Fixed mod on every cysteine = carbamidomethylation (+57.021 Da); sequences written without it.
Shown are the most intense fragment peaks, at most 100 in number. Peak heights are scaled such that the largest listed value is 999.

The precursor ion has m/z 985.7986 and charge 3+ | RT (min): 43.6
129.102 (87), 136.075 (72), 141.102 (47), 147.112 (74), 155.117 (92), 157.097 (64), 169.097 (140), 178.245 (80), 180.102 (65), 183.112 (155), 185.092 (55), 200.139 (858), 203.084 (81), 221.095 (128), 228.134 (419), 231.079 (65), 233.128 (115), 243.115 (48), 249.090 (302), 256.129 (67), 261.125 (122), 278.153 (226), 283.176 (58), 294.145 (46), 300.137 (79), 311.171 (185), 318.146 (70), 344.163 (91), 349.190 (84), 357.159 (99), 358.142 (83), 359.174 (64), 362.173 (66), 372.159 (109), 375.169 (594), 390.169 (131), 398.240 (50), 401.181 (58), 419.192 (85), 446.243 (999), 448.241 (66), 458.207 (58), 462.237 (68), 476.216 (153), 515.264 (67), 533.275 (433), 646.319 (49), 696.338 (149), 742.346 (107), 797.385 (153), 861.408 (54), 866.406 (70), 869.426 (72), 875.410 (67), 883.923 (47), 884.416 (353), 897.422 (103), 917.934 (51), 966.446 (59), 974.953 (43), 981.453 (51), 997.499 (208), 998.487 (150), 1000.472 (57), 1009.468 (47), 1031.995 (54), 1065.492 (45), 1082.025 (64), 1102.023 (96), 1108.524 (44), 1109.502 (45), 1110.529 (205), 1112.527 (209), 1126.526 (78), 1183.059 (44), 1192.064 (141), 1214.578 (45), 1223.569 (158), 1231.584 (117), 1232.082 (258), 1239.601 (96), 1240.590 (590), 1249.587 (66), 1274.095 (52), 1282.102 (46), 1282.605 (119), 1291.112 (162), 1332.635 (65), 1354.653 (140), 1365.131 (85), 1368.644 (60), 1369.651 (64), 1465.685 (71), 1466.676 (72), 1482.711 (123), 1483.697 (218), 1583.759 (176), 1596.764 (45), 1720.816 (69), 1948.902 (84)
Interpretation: NLM[+15.9949]TPYGTLNNHTQLEDLSTYSPAMK (99%)
Calculated mass: 2954.3790 Da
Matched intensity: 77%
Backbone bonds with an ion: 22 of 25
Order not fixed by the main ion series: N1-L2, T8-L9, L15-E16
Assignments: 129.10 y(1)-H2O, 136.08 immonium Y, 141.10 PA-CO internal, 147.11 y(1), 157.10 SP-CO internal, 169.10 PA internal, 185.09 SP internal, 200.14 a(2), 203.08 AM internal, 221.10 M[+15.9949]T-CO internal, 228.13 b(2), 231.08 M[+15.9949]T-H2O internal, 249.09 M[+15.9949]T internal, 256.13 SPA internal, 261.13 y(2)-NH3, 278.15 y(2), 300.14 PAM internal, 311.17 b(3)-CH4SO, 318.15 PYG internal, 344.16 LM[+15.9949]T-H2O internal, 349.19 y(3), 357.16 b(3)-H2O, 358.14 b(3)-NH3, 362.17 LM[+15.9949]T internal, 375.17 b(3), 419.19 TPYG internal, 446.24 y(4), 458.21 b(4)-H2O, 476.22 b(4), 515.26 y(5)-H2O, 533.28 y(5), 646.32 PYGTLN internal, 696.34 y(6), 797.39 y(7), 866.41 y(8)-H2O, 884.42 y(8), 917.93 y(16)++, 966.45 y(17)-NH3++, 974.95 y(17)++, 997.50 y(9), 1082.03 y(19)++, 1102.02 y(20)-NH3++, 1110.53 y(20)++, 1112.53 y(10), 1183.06 y(21)-H2O++, 1192.06 y(21)++, 1223.57 y(11)-H2O, 1231.58 y(22)-H2O++, 1232.08 y(22)-NH3++, 1240.59 y(22)++, 1282.10 y(23)-H2O++, 1282.61 y(23)-NH3++, 1291.11 y(23)++, 1354.65 y(12), 1465.69 y(13)-NH3, 1466.68 y(13)-NH3 iso1, 1482.71 y(13), 1583.76 y(14), 1720.82 y(15), 1948.90 y(17)

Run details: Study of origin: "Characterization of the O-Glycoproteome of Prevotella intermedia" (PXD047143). Organism(s): Prevotella intermedia ATCC 25611 = DSM 20706. The sample: strain: ATCC 25611. The digest was prepared with trypsin. Run on Orbitrap Fusion Lumos.